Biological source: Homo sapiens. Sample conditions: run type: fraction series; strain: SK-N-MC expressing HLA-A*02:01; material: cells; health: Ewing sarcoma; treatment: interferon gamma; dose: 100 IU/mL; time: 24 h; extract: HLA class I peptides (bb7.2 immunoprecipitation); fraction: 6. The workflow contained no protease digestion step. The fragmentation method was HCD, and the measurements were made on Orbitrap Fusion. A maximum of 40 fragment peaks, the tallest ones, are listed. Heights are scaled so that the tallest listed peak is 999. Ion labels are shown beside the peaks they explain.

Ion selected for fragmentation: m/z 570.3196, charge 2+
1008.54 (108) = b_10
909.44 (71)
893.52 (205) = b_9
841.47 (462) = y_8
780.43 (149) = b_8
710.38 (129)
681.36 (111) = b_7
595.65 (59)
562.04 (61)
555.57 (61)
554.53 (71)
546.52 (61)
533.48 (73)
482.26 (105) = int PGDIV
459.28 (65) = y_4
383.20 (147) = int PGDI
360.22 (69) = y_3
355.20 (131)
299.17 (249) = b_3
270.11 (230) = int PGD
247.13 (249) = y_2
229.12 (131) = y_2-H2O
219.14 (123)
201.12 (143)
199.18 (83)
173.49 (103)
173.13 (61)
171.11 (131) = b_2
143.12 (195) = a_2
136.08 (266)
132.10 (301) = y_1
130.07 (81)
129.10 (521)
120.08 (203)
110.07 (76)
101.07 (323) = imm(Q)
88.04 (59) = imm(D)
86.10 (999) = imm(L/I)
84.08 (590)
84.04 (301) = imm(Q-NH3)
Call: GLQPGDIVLDL
Estimated confidence: 99%
Modifications: none; Theoretical neutral mass: 1138.6234 Da; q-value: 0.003; Protein match: 5-cytosine rRNA methyltransferase NSUN4 (NSUN4, Q96CB9); Protein's organism: Homo sapiens; Observed mass: 1138.625 Da; Order not shown by the fragments: G1-L2, P4-I7